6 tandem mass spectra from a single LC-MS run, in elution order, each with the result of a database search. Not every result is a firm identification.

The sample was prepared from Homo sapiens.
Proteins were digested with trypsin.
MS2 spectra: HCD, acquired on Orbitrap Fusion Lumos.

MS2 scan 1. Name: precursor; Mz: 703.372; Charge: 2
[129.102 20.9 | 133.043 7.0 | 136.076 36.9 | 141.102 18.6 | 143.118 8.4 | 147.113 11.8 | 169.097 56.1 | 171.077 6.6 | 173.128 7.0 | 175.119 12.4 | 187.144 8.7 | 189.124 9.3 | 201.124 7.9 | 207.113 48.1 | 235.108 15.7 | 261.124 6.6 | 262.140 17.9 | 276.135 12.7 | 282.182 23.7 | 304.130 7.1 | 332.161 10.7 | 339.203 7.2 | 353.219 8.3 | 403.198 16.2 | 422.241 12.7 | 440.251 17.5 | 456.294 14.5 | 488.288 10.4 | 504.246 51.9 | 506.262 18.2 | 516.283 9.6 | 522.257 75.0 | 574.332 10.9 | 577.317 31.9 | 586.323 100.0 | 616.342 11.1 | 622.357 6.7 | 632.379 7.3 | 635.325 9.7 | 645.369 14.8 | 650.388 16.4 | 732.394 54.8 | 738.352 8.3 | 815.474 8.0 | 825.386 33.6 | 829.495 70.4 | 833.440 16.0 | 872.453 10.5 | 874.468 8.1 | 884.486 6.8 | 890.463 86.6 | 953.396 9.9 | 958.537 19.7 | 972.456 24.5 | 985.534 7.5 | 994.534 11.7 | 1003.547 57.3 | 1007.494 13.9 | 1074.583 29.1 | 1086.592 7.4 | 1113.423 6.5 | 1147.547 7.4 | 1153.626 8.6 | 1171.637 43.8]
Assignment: AYPAIGTPIP(+15.99)FDK
Confidence: 70%
Peak annotations:
[129.102 20.9 = y1-H2O+ | 133.043 7.0 = unknown | 136.076 36.9 = imm Y | 141.102 18.6 = internal PA-CO | 143.118 8.4 = unknown | 147.113 11.8 = y1+ | 169.097 56.1 = internal PA | 171.077 6.6 = unknown | 173.128 7.0 = unknown | 175.119 12.4 = unknown | 187.144 8.7 = unknown | 189.124 9.3 = unknown | 201.124 7.9 = unknown | 207.113 48.1 = a2+ | 235.108 15.7 = b2+ | 261.124 6.6 = internal YP | 262.140 17.9 = y2+ | 276.135 12.7 = unknown | 282.182 23.7 = internal PAI | 304.130 7.1 = unknown | 332.161 10.7 = b3+ | 339.203 7.2 = internal PAIG | 353.219 8.3 = unknown | 403.198 16.2 = b4+ | 422.241 12.7 = unknown | 440.251 17.5 = internal PAIGT | 456.294 14.5 = unknown | 488.288 10.4 = a5+ | 504.246 51.9 = y4-H2O+ | 506.262 18.2 = unknown | 516.283 9.6 = b5+ | 522.257 75.0 = y4+ | 574.332 10.9 = unknown | 577.317 31.9 = y11-H2O++ | 586.323 100.0 = y11++ | 616.342 11.1 = unknown | 622.357 6.7 = unknown | 632.379 7.3 = unknown | 635.325 9.7 = unknown | 645.369 14.8 = unknown | 650.388 16.4 = unknown | 732.394 54.8 = y6+ | 738.352 8.3 = unknown | 815.474 8.0 = unknown | 825.386 33.6 = unknown | 829.495 70.4 = unknown | 833.440 16.0 = y7+ | 872.453 10.5 = y8-H2O+ | 874.468 8.1 = unknown | 884.486 6.8 = b9+ | 890.463 86.6 = y8+ | 953.396 9.9 = unknown | 958.537 19.7 = unknown | 972.456 24.5 = unknown | 985.534 7.5 = y9-H2O+ | 994.534 11.7 = unknown | 1003.547 57.3 = y9+ | 1007.494 13.9 = unknown | 1074.583 29.1 = y10+ | 1086.592 7.4 = unknown | 1113.423 6.5 = unknown | 1147.547 7.4 = unknown | 1153.626 8.6 = y11-H2O+ | 1171.637 43.8 = y11+]

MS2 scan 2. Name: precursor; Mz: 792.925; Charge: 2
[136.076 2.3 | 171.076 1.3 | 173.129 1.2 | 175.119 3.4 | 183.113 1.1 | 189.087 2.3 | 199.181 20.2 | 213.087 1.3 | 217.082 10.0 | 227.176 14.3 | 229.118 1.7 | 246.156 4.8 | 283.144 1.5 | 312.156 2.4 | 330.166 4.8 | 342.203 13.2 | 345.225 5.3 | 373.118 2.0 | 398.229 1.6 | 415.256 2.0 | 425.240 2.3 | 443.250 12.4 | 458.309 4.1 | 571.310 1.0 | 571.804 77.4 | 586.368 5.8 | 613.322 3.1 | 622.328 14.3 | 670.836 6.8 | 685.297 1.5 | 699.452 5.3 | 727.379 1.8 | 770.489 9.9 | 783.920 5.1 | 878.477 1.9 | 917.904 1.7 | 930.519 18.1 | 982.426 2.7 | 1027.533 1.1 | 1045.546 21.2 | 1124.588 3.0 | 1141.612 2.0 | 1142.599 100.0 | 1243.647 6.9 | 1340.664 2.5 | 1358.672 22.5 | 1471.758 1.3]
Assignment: ILN(+0.98)TPN(+0.98)C(+57.02)ALQIVAR
Confidence: 99%
Peak annotations:
[136.076 2.3 = unknown | 171.076 1.3 = unknown | 173.129 1.2 = unknown | 175.119 3.4 = y1+ | 183.113 1.1 = unknown | 189.087 2.3 = internal N(+0.98)T-CO | 199.181 20.2 = a2+ | 213.087 1.3 = internal PN(+0.98) | 217.082 10.0 = internal N(+0.98)T | 227.176 14.3 = b2+ | 229.118 1.7 = internal LN(+0.98) | 246.156 4.8 = y2+ | 283.144 1.5 = unknown | 312.156 2.4 = internal LN(+0.98)T-H2O | 330.166 4.8 = internal LN(+0.98)T | 342.203 13.2 = b3+ | 345.225 5.3 = y3+ | 373.118 2.0 = internal PN(+0.98)C(+57.02) | 398.229 1.6 = unknown | 415.256 2.0 = a4+ | 425.240 2.3 = b4-H2O+ | 443.250 12.4 = b4+ | 458.309 4.1 = y4+ | 571.310 1.0 = unknown | 571.804 77.4 = y10++ | 586.368 5.8 = y5+ | 613.322 3.1 = y11-H2O++ | 622.328 14.3 = y11++ | 670.836 6.8 = y12-H2O++ | 685.297 1.5 = internal PN(+0.98)C(+57.02)ALQ | 699.452 5.3 = y6+ | 727.379 1.8 = y13-H2O++ | 770.489 9.9 = y7+ | 783.920 5.1 = prec-H2O++ | 878.477 1.9 = unknown | 917.904 1.7 = unknown | 930.519 18.1 = y8+ | 982.426 2.7 = unknown | 1027.533 1.1 = unknown | 1045.546 21.2 = y9+ | 1124.588 3.0 = unknown | 1141.612 2.0 = unknown | 1142.599 100.0 = y10+ | 1243.647 6.9 = y11+ | 1340.664 2.5 = y12-H2O+ | 1358.672 22.5 = y12+ | 1471.758 1.3 = y13+]

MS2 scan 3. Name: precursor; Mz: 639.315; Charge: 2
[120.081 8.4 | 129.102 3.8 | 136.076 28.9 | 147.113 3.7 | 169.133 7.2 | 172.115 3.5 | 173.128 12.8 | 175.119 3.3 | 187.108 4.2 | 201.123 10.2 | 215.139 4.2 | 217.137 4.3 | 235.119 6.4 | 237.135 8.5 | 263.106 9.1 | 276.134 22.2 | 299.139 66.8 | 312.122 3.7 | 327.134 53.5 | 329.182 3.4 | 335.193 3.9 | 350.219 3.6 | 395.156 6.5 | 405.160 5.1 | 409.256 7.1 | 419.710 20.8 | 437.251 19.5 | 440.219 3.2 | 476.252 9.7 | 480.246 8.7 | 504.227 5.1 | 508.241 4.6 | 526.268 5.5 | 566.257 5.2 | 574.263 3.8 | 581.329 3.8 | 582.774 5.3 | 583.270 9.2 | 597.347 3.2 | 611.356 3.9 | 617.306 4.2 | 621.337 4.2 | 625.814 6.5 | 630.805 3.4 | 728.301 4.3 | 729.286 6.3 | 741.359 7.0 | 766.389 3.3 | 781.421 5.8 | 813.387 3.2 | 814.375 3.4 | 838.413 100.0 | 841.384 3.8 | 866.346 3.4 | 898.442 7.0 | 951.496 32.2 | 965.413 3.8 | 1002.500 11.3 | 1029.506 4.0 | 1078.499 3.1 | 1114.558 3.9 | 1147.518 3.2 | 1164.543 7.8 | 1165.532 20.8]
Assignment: YYLPC(+57.02)FVTSK
Confidence: 99%
Peak annotations:
[120.081 8.4 = imm F | 129.102 3.8 = y1-H2O+ | 136.076 28.9 = imm Y | 147.113 3.7 = y1+ | 169.133 7.2 = unknown | 172.115 3.5 = unknown | 173.128 12.8 = internal VT-CO | 175.119 3.3 = unknown | 187.108 4.2 = unknown | 201.123 10.2 = internal VT | 215.139 4.2 = unknown | 217.137 4.3 = unknown | 235.119 6.4 = unknown | 237.135 8.5 = unknown | 263.106 9.1 = unknown | 276.134 22.2 = unknown | 299.139 66.8 = a2+ | 312.122 3.7 = unknown | 327.134 53.5 = b2+ | 329.182 3.4 = unknown | 335.193 3.9 = y3+ | 350.219 3.6 = unknown | 395.156 6.5 = unknown | 405.160 5.1 = internal PC(+57.02)F | 409.256 7.1 = unknown | 419.710 20.8 = y7++ | 437.251 19.5 = unknown | 440.219 3.2 = b3+ | 476.252 9.7 = y8++ | 480.246 8.7 = unknown | 504.227 5.1 = internal PC(+57.02)FV | 508.241 4.6 = unknown | 526.268 5.5 = unknown | 566.257 5.2 = unknown | 574.263 3.8 = unknown | 581.329 3.8 = y5+ | 582.774 5.3 = unknown | 583.270 9.2 = unknown | 597.347 3.2 = unknown | 611.356 3.9 = unknown | 617.306 4.2 = unknown | 621.337 4.2 = unknown | 625.814 6.5 = unknown | 630.805 3.4 = prec-NH3++ | 728.301 4.3 = unknown | 729.286 6.3 = unknown | 741.359 7.0 = y6+ | 766.389 3.3 = unknown | 781.421 5.8 = unknown | 813.387 3.2 = unknown | 814.375 3.4 = unknown | 838.413 100.0 = y7+ | 841.384 3.8 = unknown | 866.346 3.4 = unknown | 898.442 7.0 = unknown | 951.496 32.2 = y8+ | 965.413 3.8 = unknown | 1002.500 11.3 = unknown | 1029.506 4.0 = unknown | 1078.499 3.1 = unknown | 1114.558 3.9 = y9+ | 1147.518 3.2 = unknown | 1164.543 7.8 = unknown | 1165.532 20.8 = unknown]

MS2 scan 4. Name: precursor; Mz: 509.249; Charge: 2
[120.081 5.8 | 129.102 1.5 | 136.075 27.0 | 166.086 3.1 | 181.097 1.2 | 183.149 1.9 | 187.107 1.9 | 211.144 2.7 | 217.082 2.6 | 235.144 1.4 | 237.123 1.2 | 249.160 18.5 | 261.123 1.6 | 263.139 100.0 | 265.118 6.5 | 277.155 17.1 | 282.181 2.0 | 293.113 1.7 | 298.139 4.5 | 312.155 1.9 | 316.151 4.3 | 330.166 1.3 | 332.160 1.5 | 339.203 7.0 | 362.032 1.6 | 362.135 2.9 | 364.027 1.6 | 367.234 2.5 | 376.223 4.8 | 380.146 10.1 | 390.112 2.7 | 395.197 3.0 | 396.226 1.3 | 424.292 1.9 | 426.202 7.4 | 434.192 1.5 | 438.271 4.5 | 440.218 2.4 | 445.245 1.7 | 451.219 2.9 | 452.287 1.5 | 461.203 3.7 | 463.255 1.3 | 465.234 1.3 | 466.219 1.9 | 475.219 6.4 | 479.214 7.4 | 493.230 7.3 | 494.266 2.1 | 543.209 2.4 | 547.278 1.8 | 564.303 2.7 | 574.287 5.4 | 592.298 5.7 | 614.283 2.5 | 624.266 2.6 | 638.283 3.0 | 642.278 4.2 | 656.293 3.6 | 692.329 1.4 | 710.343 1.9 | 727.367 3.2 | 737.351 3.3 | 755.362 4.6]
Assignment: IYVSQ(+0.98)YPF
Confidence: 99%
Peak annotations:
[120.081 5.8 = imm F | 129.102 1.5 = unknown | 136.075 27.0 = imm Y | 166.086 3.1 = y1+ | 181.097 1.2 = unknown | 183.149 1.9 = unknown | 187.107 1.9 = internal VS | 211.144 2.7 = unknown | 217.082 2.6 = internal SQ(+0.98) | 235.144 1.4 = unknown | 237.123 1.2 = unknown | 249.160 18.5 = a2+ | 261.123 1.6 = internal YP | 263.139 100.0 = y2+ | 265.118 6.5 = internal Q(+0.98)Y-CO | 277.155 17.1 = b2+ | 282.181 2.0 = unknown | 293.113 1.7 = internal Q(+0.98)Y | 298.139 4.5 = internal VSQ(+0.98)-H2O | 312.155 1.9 = unknown | 316.151 4.3 = internal VSQ(+0.98) | 330.166 1.3 = unknown | 332.160 1.5 = unknown | 339.203 7.0 = unknown | 362.032 1.6 = unknown | 362.135 2.9 = internal SQ(+0.98)Y-H2O | 364.027 1.6 = unknown | 367.234 2.5 = unknown | 376.223 4.8 = b3+ | 380.146 10.1 = internal SQ(+0.98)Y | 390.112 2.7 = unknown | 395.197 3.0 = unknown | 396.226 1.3 = unknown | 424.292 1.9 = unknown | 426.202 7.4 = y3+ | 434.192 1.5 = unknown | 438.271 4.5 = unknown | 440.218 2.4 = unknown | 445.245 1.7 = b4-H2O+ | 451.219 2.9 = unknown | 452.287 1.5 = unknown | 461.203 3.7 = unknown | 463.255 1.3 = b4+ | 465.234 1.3 = unknown | 466.219 1.9 = unknown | 475.219 6.4 = unknown | 479.214 7.4 = internal YVSQ(+0.98) | 493.230 7.3 = unknown | 494.266 2.1 = unknown | 543.209 2.4 = unknown | 547.278 1.8 = unknown | 564.303 2.7 = a5+ | 574.287 5.4 = b5-H2O+ | 592.298 5.7 = b5+ | 614.283 2.5 = unknown | 624.266 2.6 = y5-H2O+ | 638.283 3.0 = unknown | 642.278 4.2 = y5+ | 656.293 3.6 = unknown | 692.329 1.4 = unknown | 710.343 1.9 = unknown | 727.367 3.2 = a6+ | 737.351 3.3 = b6-H2O+ | 755.362 4.6 = b6+]

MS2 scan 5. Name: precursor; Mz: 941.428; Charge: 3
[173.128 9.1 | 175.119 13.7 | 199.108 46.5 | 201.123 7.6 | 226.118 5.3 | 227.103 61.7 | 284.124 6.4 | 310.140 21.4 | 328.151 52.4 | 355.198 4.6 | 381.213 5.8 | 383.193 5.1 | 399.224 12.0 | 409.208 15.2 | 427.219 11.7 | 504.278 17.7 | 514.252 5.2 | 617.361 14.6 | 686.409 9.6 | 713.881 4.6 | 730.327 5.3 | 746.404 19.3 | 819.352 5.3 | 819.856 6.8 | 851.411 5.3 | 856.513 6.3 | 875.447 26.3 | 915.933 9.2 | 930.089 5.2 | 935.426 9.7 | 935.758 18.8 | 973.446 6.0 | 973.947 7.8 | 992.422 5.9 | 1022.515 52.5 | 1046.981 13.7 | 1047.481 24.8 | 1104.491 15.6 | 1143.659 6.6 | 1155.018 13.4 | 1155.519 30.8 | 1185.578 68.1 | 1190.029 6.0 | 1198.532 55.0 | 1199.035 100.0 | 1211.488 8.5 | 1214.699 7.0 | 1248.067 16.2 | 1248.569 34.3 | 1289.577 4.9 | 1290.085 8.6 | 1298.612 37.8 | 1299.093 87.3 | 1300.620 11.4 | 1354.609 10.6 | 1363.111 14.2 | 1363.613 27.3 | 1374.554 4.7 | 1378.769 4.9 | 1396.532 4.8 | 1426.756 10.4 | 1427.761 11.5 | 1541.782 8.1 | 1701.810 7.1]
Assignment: PETVSTDFDEC(+57.02)DKLYFEELSLER
Confidence: 99%
Peak annotations:
[173.128 9.1 = internal TV-CO | 175.119 13.7 = y1+ | 199.108 46.5 = a2+ | 201.123 7.6 = internal TV | 226.118 5.3 = unknown | 227.103 61.7 = b2+ | 284.124 6.4 = unknown | 310.140 21.4 = b3-H2O+ | 328.151 52.4 = b3+ | 355.198 4.6 = unknown | 381.213 5.8 = unknown | 383.193 5.1 = unknown | 399.224 12.0 = a4+ | 409.208 15.2 = b4-H2O+ | 427.219 11.7 = b4+ | 504.278 17.7 = y4+ | 514.252 5.2 = b5+ | 617.361 14.6 = y5+ | 686.409 9.6 = unknown | 713.881 4.6 = y11++ | 730.327 5.3 = b7+ | 746.404 19.3 = y6+ | 819.352 5.3 = b14++ | 819.856 6.8 = b14++ isotope | 851.411 5.3 = y13++ | 856.513 6.3 = unknown | 875.447 26.3 = y7+ | 915.933 9.2 = y14++ | 930.089 5.2 = unknown | 935.426 9.7 = prec-H2O+++ | 935.758 18.8 = prec-NH3+++ | 973.446 6.0 = y15++ | 973.947 7.8 = y15++ isotope | 992.422 5.9 = b9+ | 1022.515 52.5 = y8+ | 1046.981 13.7 = y16++ | 1047.481 24.8 = y16++ isotope | 1104.491 15.6 = y17++ | 1143.659 6.6 = unknown | 1155.018 13.4 = y18++ | 1155.519 30.8 = y18++ isotope | 1185.578 68.1 = y9+ | 1190.029 6.0 = y19-NH3++ | 1198.532 55.0 = y19++ | 1199.035 100.0 = y19++ isotope | 1211.488 8.5 = unknown | 1214.699 7.0 = unknown | 1248.067 16.2 = y20++ | 1248.569 34.3 = y20++ isotope | 1289.577 4.9 = y21-H2O++ | 1290.085 8.6 = y21-NH3++ | 1298.612 37.8 = unknown | 1299.093 87.3 = unknown | 1300.620 11.4 = unknown | 1354.609 10.6 = y22-NH3++ | 1363.111 14.2 = y22++ | 1363.613 27.3 = y22++ isotope | 1374.554 4.7 = unknown | 1378.769 4.9 = unknown | 1396.532 4.8 = b12+ | 1426.756 10.4 = y11+ | 1427.761 11.5 = y11+ isotope | 1541.782 8.1 = y12+ | 1701.810 7.1 = y13+]

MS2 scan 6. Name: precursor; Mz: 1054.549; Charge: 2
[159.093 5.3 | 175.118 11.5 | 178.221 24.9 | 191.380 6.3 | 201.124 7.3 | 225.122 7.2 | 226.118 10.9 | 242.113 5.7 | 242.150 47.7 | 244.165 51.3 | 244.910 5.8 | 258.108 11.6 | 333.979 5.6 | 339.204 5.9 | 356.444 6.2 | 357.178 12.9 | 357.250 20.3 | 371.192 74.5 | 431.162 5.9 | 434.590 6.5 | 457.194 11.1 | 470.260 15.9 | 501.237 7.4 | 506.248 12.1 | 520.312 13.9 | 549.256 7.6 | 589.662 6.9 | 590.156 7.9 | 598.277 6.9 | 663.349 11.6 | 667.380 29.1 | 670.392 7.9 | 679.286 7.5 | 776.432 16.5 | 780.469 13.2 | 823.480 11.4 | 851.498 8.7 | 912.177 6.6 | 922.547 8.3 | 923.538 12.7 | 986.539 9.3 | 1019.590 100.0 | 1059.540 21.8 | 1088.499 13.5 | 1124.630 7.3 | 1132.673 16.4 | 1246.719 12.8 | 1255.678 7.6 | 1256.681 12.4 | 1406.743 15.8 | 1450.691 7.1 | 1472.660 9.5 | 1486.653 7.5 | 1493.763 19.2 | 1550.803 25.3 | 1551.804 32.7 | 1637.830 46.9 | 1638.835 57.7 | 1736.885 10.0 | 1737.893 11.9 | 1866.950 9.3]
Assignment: IQEVSGSC(+57.02)NLPAAIFYLPK at M+1
Confidence: 99%
Peak annotations:
[159.093 5.3 = unknown | 175.118 11.5 = unknown | 178.221 24.9 = unknown | 191.380 6.3 = unknown | 201.124 7.3 = unknown | 225.122 7.2 = b2-NH3+ | 226.118 10.9 = unknown | 242.113 5.7 = unknown | 242.150 47.7 = b2+ | 244.165 51.3 = y2+ | 244.910 5.8 = unknown | 258.108 11.6 = internal QE | 333.979 5.6 = unknown | 339.204 5.9 = unknown | 356.444 6.2 = unknown | 357.178 12.9 = internal QEV | 357.250 20.3 = y3+ | 371.192 74.5 = b3+ | 431.162 5.9 = unknown | 434.590 6.5 = unknown | 457.194 11.1 = unknown | 470.260 15.9 = b4+ | 501.237 7.4 = unknown | 506.248 12.1 = unknown | 520.312 13.9 = y4+ | 549.256 7.6 = unknown | 589.662 6.9 = unknown | 590.156 7.9 = unknown | 598.277 6.9 = unknown | 663.349 11.6 = internal PAAIFY | 667.380 29.1 = y5+ | 670.392 7.9 = unknown | 679.286 7.5 = unknown | 776.432 16.5 = unknown | 780.469 13.2 = y6+ | 823.480 11.4 = unknown | 851.498 8.7 = y7+ | 912.177 6.6 = unknown | 922.547 8.3 = y8+ | 923.538 12.7 = unknown | 986.539 9.3 = unknown | 1019.590 100.0 = y9+ | 1059.540 21.8 = unknown | 1088.499 13.5 = b10+ | 1124.630 7.3 = unknown | 1132.673 16.4 = y10+ | 1246.719 12.8 = y11+ | 1255.678 7.6 = unknown | 1256.681 12.4 = unknown | 1406.743 15.8 = y12+ | 1450.691 7.1 = unknown | 1472.660 9.5 = unknown | 1486.653 7.5 = unknown | 1493.763 19.2 = y13+ | 1550.803 25.3 = y14+ | 1551.804 32.7 = y14+ isotope | 1637.830 46.9 = y15+ | 1638.835 57.7 = y15+ isotope | 1736.885 10.0 = y16+ | 1737.893 11.9 = y16+ isotope | 1866.950 9.3 = unknown]